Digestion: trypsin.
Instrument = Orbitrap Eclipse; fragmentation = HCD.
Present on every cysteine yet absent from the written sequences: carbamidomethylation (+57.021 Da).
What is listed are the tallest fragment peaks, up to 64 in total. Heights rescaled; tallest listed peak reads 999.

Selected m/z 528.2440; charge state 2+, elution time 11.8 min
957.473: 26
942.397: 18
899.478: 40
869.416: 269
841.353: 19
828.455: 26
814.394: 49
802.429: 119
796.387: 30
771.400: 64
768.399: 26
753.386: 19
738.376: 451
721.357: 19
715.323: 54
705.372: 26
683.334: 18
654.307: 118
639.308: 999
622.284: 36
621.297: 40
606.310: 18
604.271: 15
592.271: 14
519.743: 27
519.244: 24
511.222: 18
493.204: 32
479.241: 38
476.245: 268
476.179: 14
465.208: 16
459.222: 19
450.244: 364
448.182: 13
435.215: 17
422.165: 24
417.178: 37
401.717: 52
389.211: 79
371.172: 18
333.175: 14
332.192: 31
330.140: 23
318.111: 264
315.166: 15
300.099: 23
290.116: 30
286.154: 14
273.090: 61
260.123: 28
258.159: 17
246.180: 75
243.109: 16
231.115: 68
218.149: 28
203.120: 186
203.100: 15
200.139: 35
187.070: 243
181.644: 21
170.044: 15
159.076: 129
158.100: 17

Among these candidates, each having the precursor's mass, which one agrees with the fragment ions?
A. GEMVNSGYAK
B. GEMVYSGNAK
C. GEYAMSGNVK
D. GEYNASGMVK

Candidate B, GEMVYSGNAK.

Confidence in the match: almost certain
Peak assignments: 159.076 (a2), 187.070 (b2), 200.139 (y2-H2O), 203.120 (MV-CO internal), 218.149 (y2), 231.115 (MV internal), 243.109 (GNA internal), 290.116 (a3), 300.099 (b3-H2O), 315.166 (y3-NH3), 318.111 (b3), 330.140 (SGNA internal), 332.192 (y3), 389.211 (y4), 417.178 (b4), 422.165 (YSGN internal), 435.215 (y8^2+), 459.222 (y5-NH3), 476.245 (y5), 621.297 (y6-H2O), 622.284 (y6-NH3), 639.308 (y6), 738.376 (y7), 869.416 (y8)